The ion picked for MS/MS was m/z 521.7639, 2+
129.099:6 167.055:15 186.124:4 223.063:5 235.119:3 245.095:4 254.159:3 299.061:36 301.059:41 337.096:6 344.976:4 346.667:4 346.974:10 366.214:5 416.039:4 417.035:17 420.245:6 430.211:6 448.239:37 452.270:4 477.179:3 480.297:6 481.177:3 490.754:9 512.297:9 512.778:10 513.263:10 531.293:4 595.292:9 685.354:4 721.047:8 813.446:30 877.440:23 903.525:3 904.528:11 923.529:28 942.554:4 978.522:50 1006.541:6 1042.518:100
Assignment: RPGHPM[+15.9949]GKF
Posterior probability: 0.90
Also possible: none close
Mods: oxidation on M6 | Mass error: -4.4 ppm | Share of listed intensity explained: 39% | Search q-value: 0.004 | Protein match: Nardilysin (NRDC, O43847) | Neutral mass: 1041.513 Da | Order not shown by the fragments: R1-P2, G3-H4, P5-M6, G7-K8
Ions assigned: 254.159 b2; 346.667 b6^2; 420.245 a4; 448.239 b4; 531.293 y5-64; 595.292 y5; 813.446 b8-64; 877.440 b8; 1042.518 p

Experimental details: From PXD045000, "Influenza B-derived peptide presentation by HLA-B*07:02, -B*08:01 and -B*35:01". The sample material stems from Homo sapiens. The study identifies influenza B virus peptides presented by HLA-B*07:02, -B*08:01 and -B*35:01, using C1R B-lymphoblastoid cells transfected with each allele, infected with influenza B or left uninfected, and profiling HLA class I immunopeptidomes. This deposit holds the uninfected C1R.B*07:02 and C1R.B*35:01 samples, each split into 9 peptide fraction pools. Sample conditions: strain: C1R.B*07:02; material: B-lymphoblastoid cells; genotype: transfected with HLA-B*07:02; treatment: uninfected; extract: HLA class I peptides immunopurified with W6/32 antibody; fraction: pool 1. There was no protease digestion in this experiment. Tandem mass spectra were obtained on Q Exactive.